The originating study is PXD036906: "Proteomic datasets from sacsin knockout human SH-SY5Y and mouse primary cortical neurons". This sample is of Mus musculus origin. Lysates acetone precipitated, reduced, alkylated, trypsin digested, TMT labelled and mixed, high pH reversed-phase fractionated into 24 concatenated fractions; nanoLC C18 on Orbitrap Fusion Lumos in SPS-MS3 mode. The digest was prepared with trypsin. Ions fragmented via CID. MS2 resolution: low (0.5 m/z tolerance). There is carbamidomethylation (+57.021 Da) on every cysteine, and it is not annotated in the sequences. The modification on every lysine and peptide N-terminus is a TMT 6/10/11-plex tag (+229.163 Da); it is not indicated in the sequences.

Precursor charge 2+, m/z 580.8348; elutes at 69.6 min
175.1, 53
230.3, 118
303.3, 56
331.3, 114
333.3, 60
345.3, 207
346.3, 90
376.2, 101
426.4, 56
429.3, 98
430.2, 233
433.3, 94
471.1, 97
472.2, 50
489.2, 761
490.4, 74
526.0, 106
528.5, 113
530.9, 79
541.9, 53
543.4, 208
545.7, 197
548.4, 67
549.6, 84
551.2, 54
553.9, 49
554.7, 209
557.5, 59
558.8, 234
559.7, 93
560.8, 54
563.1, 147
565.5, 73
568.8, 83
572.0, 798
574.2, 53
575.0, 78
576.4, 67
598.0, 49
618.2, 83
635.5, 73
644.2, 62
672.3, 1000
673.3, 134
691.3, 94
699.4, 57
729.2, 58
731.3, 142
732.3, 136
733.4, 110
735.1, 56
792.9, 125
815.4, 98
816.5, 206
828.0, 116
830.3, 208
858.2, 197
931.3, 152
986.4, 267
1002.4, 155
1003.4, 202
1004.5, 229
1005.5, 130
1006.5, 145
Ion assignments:
175.1 → y1
331.3 → b1
430.2 → b2
471.1 → y3-H2O
489.2 → y3
490.4 → y3 isotope
543.4 → b3
572.0 → precursor-H2O++
618.2 → y4
672.3 → b4
673.3 → b4 isotope
731.3 → y5
830.3 → y6
858.2 → b5
986.4 → b6
Top hit: TVLEWQR (99%)
Bond coverage: 6 of 6; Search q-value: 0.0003; Organism: Mus musculus; Order not fixed by the main ion series: none